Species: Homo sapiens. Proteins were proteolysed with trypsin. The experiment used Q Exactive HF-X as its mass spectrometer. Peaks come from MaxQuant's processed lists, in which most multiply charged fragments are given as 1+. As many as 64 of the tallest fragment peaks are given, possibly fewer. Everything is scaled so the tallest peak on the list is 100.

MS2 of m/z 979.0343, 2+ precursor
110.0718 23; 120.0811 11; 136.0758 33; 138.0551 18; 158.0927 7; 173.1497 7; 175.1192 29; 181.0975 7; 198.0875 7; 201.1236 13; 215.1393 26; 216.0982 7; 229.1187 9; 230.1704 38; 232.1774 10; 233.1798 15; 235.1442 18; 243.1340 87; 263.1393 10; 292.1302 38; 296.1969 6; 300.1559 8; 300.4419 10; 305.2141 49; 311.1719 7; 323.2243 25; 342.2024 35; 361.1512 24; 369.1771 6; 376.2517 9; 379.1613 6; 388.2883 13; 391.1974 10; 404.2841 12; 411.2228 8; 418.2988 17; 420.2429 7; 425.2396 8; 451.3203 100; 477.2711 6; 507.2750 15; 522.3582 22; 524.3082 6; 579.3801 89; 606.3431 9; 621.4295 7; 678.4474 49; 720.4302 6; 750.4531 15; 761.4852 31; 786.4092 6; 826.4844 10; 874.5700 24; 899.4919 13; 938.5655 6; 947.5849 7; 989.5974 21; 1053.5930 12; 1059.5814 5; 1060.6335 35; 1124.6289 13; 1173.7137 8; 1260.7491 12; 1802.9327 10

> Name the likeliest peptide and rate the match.
1. LEVYQSIADLM[Oxidation]VGAK[TMTpro] - high

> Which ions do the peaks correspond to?
136.0758 imm. Y | 215.1393 a(2) | 243.1340 b(2) | 300.1559 internal-IAD | 305.2141 cleaved tag | 342.2024 b(3) | 361.1512 internal-YQS-H2O | 379.1613 internal-YQS | 391.1974 internal-VYQ | 451.3203 y(1) | 522.3582 y(2) | 579.3801 y(3) | 678.4474 y(4) | 761.4852 y(5)-CH4SO | 874.5700 y(6)-CH4SO | 938.5655 y(6) | 989.5974 y(7)-CH4SO | 1053.5930 y(7) | 1060.6335 y(8)-CH4SO | 1124.6289 y(8) | 1173.7137 y(9)-CH4SO | 1260.7491 y(10)-CH4SO

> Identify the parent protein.
Myosin-binding protein C, cardiac-type (MYBPC3, Q14896), residues 545 to 559.

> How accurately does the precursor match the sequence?
The expected m/z is 979.0354, making the error -1.1 ppm.

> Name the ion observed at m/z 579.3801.
The ion at m/z 579.3801 is y(3), corresponding to the last 3 residues (GAK), charge 1+.

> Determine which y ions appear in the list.
y1, y2, y3, y4, y6, y7 and y8.